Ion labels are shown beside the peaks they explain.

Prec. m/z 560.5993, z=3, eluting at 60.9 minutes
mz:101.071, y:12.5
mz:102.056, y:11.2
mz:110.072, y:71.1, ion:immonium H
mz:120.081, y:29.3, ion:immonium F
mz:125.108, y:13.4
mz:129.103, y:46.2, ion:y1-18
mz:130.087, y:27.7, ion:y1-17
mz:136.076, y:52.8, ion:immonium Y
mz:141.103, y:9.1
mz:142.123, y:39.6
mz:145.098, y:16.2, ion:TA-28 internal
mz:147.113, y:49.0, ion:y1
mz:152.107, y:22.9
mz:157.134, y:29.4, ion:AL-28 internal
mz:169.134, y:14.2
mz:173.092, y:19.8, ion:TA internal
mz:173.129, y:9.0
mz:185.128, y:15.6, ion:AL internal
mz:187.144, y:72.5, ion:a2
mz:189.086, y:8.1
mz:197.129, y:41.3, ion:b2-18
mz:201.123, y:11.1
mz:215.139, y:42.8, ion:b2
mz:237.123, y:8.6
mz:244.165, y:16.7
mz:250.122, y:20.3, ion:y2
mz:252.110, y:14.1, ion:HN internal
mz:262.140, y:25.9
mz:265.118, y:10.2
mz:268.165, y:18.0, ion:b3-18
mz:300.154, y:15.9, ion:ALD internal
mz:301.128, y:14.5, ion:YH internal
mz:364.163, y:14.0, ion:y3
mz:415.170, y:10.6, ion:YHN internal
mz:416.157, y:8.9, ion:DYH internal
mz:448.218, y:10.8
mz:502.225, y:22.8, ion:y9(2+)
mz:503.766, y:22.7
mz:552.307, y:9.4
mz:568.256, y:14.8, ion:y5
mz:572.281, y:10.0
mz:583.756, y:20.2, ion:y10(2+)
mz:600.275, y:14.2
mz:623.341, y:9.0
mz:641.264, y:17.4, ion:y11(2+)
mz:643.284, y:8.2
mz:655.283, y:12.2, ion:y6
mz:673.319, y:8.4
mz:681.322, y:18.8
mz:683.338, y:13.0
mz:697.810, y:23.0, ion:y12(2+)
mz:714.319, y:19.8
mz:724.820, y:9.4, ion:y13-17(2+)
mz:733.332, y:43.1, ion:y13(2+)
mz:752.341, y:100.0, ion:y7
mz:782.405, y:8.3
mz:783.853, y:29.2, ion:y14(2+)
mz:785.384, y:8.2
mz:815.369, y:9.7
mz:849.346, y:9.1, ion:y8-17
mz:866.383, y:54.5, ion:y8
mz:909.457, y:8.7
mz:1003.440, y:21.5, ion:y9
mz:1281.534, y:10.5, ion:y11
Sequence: LTALDYHNPSGFNCK
Chance of being right: 99%
Error: -0.8 ppm
Bond coverage: 13 of 14
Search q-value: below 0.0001
Source protein: RNA transcription, translation and transport factor protein (RTRAF, Q9CQE8)
Location: 6-20

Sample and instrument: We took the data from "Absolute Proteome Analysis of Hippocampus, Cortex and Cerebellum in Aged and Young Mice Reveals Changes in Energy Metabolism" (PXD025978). The biological material was derived from Mus musculus. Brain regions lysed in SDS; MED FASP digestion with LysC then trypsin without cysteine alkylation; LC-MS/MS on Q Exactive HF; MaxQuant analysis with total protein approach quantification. Conditions of this sample: strain: C57BL/10J; extract: SDS lysate, MED FASP LysC and trypsin digest. Digestion: trypsin. Recorded with HCD fragmentation (instrument: Q Exactive HF).